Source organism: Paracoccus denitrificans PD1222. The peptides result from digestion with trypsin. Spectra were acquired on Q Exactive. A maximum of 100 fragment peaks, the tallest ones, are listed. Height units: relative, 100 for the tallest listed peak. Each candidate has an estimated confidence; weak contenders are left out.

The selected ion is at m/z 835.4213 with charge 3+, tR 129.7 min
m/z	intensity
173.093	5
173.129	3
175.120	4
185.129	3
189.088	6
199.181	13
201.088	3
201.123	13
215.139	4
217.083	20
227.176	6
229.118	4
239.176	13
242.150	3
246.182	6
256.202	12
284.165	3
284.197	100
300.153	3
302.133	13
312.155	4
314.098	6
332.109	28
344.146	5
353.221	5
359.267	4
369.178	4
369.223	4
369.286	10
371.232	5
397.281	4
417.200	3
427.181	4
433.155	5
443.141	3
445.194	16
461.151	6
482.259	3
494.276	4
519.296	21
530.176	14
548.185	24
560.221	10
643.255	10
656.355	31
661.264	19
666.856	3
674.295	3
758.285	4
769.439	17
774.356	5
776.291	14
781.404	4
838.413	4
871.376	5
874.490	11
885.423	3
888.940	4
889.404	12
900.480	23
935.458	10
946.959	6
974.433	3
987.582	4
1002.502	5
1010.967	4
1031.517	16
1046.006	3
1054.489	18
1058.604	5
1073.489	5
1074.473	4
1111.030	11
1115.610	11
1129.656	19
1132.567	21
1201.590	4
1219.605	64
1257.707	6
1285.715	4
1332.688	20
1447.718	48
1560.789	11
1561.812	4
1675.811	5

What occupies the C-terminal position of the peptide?
Residue: lysine (K).

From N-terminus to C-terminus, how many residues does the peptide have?
Length: 22 residues.

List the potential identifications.
- LGILSEDTDIDISTMMLHC(cam)LVK (near certain, 99%)

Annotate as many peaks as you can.
173.13 internal LS-CO, 189.09 internal ST, 199.18 internal IL-CO, 201.12 internal LS, 217.08 internal SE, 227.18 internal IL, 229.12 internal DI, 246.18 y2, 256.20 a3, 284.20 b3, 314.10 internal SED-H2O, 332.11 internal SED, 344.15 internal DID, 359.27 y3, 369.29 a4, 371.23 internal GILS, 397.28 b4, 417.20 internal DIST, 433.16 internal SEDT, 445.19 internal LSED, 461.15 internal EDTD, 519.30 y4, 656.36 y5, 666.86 y11++, 769.44 y6, 838.41 y14++, 888.94 y15++, 900.48 y7, 1010.97 y17++, 1031.52 y8, 1054.49 y18++, 1073.49 b19++, 1111.03 y19++, 1132.57 y9, 1201.59 y10-H2O, 1219.61 y10, 1332.69 y11, 1447.72 y12, 1560.79 y13, 1675.81 y14

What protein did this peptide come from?
Tetracyclin repressor-like C-terminal domain-containing protein (Pden_4026, A1B998), residues 141 to 162.

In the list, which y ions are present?
y2, y3, y4, y5, y6, y7, y8, y9, y10, y11, y12, y13, y14, y15, y17, y18 and y19.